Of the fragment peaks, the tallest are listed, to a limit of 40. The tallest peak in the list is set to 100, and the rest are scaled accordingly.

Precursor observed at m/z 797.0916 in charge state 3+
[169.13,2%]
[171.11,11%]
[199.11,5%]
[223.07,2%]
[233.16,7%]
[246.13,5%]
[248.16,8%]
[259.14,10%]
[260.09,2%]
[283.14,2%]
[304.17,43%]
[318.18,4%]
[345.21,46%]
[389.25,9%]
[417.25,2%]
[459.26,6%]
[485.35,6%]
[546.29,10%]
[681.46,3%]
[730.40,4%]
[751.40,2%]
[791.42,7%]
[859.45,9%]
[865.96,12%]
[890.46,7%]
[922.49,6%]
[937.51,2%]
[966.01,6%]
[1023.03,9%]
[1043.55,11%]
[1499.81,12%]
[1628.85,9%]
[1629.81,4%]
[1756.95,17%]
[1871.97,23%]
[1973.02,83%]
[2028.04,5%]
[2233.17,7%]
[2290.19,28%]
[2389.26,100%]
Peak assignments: precursor 2389.26; y17 1973.02; y3 345.21; b3 304.17; y20 2290.19; y16 1871.97; y15 1756.95; b15++ 865.96; y13 1499.81; y18++ 1043.55; int PT-CO 171.11; y5 546.29; a4 389.25; y8 859.45; y14 1628.85; b18++ 1023.03; y2 248.16; y19 2233.17; precursor-NH3+++ 791.42; b8 890.46; y4 459.26; b16++ 922.49; b17++ 966.01; b18-NH3 2028.04; int PT 199.11; y7 730.40; int GFL 318.18; b4 417.25
Rank 1: VGFLTDKELREIEEAISNPTK, very high
PTMs: none
Molecular formula: C105H173N27O36
Calculated mass: 2388.2537 Da
Precursor error: -0.3 ppm
Intensity explained: 91%
Bond coverage: 15 of 20
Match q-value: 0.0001
Source protein: Small ribosomal subunit protein uS13 (rps13p, A0A060HPB0)
Species: Nitrososphaera viennensis
Measured neutral mass: 2388.253 Da

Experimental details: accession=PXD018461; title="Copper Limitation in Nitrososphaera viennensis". Species sampled: Nitrososphaera viennensis EN76. Experimental condition: strain: EN76; material: cells; treatment: copper limitation (TETA chelator); time: 13 days; extract: TRIzol protein extract. Protein digestion was performed with trypsin. Instrument of acquisition: Q Exactive Plus. Note that fragments of known charge are reported as if singly charged.